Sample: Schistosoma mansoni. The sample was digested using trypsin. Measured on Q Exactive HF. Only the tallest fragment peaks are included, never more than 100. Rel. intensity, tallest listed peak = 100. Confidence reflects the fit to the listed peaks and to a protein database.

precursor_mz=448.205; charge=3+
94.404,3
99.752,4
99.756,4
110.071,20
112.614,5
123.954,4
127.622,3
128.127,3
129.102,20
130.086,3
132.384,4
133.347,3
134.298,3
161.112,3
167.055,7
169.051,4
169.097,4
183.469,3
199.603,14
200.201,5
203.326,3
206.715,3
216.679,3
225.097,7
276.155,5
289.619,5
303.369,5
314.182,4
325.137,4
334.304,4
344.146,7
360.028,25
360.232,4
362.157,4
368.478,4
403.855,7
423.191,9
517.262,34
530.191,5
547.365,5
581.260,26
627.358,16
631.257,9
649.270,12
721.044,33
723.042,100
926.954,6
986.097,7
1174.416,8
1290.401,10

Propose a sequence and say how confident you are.
SHHTDAISAM(+15.99)EK
Reliability: 99%

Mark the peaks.
immonium H 110.071
y1-H2O 129.102
y1-NH3 130.086
b2 225.097
y2 276.155
b5²⁺ 289.619
b6²⁺ 325.137
b3-H2O 344.146
b3 362.157
y3 423.191
y5-CH4SO 517.262
y5 581.260
b6-H2O 631.257
b6 649.270

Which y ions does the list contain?
y2, y3 and y5.

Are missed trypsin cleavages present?
Count: 0.

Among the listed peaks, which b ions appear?
b2, b3, b5 and b6.